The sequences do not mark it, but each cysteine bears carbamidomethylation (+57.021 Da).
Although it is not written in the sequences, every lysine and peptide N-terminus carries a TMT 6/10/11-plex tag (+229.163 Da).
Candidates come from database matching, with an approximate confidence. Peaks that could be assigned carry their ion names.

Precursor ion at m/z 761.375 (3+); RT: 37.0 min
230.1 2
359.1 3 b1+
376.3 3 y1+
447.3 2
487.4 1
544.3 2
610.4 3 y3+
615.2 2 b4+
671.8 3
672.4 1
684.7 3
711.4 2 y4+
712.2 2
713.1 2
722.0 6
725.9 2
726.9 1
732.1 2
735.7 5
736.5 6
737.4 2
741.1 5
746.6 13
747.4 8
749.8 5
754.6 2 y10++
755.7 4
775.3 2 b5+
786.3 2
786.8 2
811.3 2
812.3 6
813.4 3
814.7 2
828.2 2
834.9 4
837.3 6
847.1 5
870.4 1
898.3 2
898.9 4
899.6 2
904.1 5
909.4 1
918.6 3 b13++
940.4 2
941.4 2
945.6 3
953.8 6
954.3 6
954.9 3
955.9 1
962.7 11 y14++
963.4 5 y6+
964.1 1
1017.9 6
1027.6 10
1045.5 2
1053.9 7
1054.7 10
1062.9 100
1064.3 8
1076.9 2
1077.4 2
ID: EQGACPWFNETTYAK and a sodium ion in place of a proton (+21.982 Da), position not fixed by the fragments (40%); alternatively something else (60%)

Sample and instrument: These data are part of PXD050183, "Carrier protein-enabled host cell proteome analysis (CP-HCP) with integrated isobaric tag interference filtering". Sample from Escherichia coli. Recorded for this sample: strain: DH5-alpha; material: cell lysate digest; medium: LB broth. The sample was digested using trypsin. Precursors were fragmented using CID; instrument: Orbitrap Fusion. Fragment m/z values are accurate only to about 0.5.